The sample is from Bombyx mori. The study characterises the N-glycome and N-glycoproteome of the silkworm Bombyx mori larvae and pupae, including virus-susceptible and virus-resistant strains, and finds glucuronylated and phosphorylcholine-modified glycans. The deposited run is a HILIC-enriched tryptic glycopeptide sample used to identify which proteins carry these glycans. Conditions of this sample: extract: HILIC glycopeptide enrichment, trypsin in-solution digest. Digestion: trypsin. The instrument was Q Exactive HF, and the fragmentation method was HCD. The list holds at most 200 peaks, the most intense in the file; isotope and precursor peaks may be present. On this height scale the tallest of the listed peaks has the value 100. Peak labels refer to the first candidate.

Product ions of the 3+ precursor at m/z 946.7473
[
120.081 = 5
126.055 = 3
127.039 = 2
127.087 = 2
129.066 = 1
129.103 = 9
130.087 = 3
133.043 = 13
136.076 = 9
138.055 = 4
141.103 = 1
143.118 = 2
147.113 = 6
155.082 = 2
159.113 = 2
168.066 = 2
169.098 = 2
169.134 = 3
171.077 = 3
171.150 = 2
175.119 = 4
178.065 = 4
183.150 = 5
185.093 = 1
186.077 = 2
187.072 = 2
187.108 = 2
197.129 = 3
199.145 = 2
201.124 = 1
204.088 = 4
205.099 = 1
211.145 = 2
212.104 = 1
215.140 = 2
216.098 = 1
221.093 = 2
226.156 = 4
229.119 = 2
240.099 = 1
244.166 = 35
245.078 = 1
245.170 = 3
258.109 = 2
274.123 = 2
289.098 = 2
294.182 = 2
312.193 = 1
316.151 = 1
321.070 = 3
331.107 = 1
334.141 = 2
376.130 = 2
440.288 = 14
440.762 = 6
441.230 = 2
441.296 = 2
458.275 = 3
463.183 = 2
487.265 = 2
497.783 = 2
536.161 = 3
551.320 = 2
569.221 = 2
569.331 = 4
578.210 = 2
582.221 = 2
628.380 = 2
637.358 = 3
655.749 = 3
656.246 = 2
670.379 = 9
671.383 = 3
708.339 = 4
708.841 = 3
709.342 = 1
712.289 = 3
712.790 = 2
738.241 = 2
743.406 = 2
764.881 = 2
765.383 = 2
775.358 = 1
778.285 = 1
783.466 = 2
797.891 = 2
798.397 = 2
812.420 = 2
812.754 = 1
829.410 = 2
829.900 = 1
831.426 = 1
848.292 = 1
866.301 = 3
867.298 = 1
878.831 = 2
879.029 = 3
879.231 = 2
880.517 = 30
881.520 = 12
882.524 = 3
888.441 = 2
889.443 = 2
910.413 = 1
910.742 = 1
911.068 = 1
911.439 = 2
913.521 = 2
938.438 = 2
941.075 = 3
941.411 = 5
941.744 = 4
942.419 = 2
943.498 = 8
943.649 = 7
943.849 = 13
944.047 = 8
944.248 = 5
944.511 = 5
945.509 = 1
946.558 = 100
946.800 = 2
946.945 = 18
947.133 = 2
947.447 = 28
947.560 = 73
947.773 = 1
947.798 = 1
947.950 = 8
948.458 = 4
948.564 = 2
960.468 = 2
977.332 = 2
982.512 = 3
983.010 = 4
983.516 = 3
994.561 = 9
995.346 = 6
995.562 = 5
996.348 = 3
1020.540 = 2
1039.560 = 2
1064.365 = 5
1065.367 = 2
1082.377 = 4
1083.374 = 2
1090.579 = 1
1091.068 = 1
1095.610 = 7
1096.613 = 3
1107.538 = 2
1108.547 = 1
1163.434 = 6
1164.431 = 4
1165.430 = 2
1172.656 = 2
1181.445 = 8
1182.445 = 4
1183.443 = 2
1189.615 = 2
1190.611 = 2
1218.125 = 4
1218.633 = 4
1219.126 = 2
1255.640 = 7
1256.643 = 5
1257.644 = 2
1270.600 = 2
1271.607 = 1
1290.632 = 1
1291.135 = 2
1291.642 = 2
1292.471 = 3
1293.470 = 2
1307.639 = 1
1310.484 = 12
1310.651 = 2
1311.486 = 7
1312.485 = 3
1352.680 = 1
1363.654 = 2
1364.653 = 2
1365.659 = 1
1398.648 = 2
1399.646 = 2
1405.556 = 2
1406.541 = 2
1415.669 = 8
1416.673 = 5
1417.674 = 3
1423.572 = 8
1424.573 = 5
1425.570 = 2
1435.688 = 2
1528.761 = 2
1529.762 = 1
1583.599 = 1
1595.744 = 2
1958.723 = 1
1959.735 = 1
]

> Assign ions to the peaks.
147.113 y1 +K, 244.166 y2 +P, 440.288 y4 +PV, 569.331 y5 +E, 670.379 y6 +T, 783.466 y7 +I, 880.517 y8 +P, 440.762 y8++, 994.561 y9 +N, 497.783 y9++, 1095.610 y10 +T, 1255.640 y11 +C(cam), 1415.669 y12 +C(cam), 708.339 y12++, 1528.761 y13 +I, 764.881 y13++, 829.410 y14++ +E, 205.099 b2 +FG, 334.141 b3 +E, 463.183 b4 +E, 578.210 b5 +D, 738.241 b6 +C(cam), 866.301 b7 +Q, 995.346 b8 +E, 1082.377 b9 +S, 1181.445 b10 +V, 1310.484 b11 +E, 1423.572 b12 +I, 1583.599 b13 +C(cam), 1958.723 b16 +C(cam)TN, 129.103 y1-H2O, 130.087 y1-NH3, 226.156 y2-H2O, 551.320 y5-H2O, 1398.648 y12-NH3, 848.292 b7-H2O, 977.332 b8-H2O, 1064.365 b9-H2O, 1163.434 b10-H2O, 1292.471 b11-H2O, 1405.556 b12-H2O, 1406.541 b12-NH3, 941.075 prec-NH3+++, 159.113 int SV-CO, 169.098 int SV-H2O, 169.134 int PV-CO, 183.150 int PI-CO, 187.072 int GE, 187.108 int SV, 197.129 int PV, 201.124 int VE-CO, 211.145 int PI, 212.104 int NP, 215.140 int IT, 216.098 int TN, 229.119 int VE, 240.099 int QE-H2O, 245.078 int ED, 258.109 int QE, 274.123 int IC(cam), 289.098 int C(cam)Q, 294.182 int PVP, 312.193 int PIT, 316.151 int ESV, 321.070 int C(cam)C(cam), 376.130 int C(cam)TN, 536.161 int C(cam)C(cam)TN, 637.358 int PITEPV, 120.081 immonium F, 133.043 immonium C(cam), 245.170 y2 M+1, 671.383 y6 M+1, 708.841 y12++ M+1, 709.342 y12++ M+2, 765.383 y13++ M+1, 867.298 b7 M+1, 881.520 y8 M+1, 882.524 y8 M+2, 941.411 prec-NH3+++ M+1, 941.744 prec-NH3+++ M+2, 995.562 y9 M+1, 996.348 b8 M+1, 1065.367 b9-H2O M+1, 1083.374 b9 M+1, 1096.613 y10 M+1, 1164.431 b10-H2O M+1, 1165.430 b10-H2O M+2, 1182.445 b10 M+1, 1183.443 b10 M+2, 1256.643 y11 M+1, 1257.644 y11 M+2, 1293.470 b11-H2O M+1, 1311.486 b11 M+1, 1312.485 b11 M+2, 1399.646 y12-NH3 M+1, 1416.673 y12 M+1, 1417.674 y12 M+2, 1424.573 b12 M+1, 1425.570 b12 M+2, 1529.762 y13 M+1, 1959.735 b16 M+1

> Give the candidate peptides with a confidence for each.
  FGEEDC(cam)QESVEIC(cam)C(cam)TNPITEPVPK - almost certain, 99%

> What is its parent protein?
Phenoloxidase-activating factor 2 (733001, Q1HPQ5), residues 97 to 120.

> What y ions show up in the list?
y1, y2, y4, y5, y6, y7, y8, y9, y10, y11, y12, y13 and y14.

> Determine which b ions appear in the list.
b2, b3, b4, b5, b6, b7, b8, b9, b10, b11, b12, b13 and b16.

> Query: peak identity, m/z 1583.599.
At m/z 1583.599: b13, corresponding to the first 13 residues (FGEEDCQESVEIC), charge 1+.